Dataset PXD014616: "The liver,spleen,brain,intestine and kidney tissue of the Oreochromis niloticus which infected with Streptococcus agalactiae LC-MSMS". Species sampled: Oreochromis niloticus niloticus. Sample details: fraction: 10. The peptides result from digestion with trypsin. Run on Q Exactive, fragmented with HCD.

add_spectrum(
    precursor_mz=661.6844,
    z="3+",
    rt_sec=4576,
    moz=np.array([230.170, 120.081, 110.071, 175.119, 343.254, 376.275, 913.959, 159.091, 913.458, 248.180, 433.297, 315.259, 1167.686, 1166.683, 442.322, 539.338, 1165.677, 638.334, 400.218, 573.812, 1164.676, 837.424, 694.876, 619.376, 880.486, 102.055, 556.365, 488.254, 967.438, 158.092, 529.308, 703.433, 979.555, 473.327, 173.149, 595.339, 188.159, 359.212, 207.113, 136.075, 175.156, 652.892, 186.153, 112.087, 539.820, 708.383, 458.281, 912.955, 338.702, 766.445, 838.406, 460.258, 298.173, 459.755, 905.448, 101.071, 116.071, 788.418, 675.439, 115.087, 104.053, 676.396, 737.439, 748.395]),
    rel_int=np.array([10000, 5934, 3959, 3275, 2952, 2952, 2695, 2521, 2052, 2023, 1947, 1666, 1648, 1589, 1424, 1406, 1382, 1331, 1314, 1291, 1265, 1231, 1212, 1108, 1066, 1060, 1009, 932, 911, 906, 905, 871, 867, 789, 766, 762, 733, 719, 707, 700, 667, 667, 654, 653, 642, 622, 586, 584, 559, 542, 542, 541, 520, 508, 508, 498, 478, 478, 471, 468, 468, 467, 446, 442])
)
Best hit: [TMT6plex]-EEWK[TMT6plex]DELWSFR [99%]
Chemical formula: C87[13C]8H137N19[15N]2O25 | Calculated monoisotopic mass: 1982.0304 Da | Precursor error: +0.5 ppm | Bond coverage: 6 of 10 | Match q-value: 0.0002 | Species: Oreochromis niloticus | Neutral mass: 1982.031 Da
Labelled peaks: 102.055 imm(E), 112.087 imm(R-NH3), 120.081 imm(F), 158.092 y1-NH3, 159.091 imm(W), 175.119 y1, 230.170 cleaved tag, 359.212 b1, 460.258 a2, 488.254 b2, 573.812 b5^2, 638.334 b6^2, 694.876 b7^2, 708.383 y5, 748.395 y9^2, 788.418 int. EWK[TMT6plex]D, 837.424 y6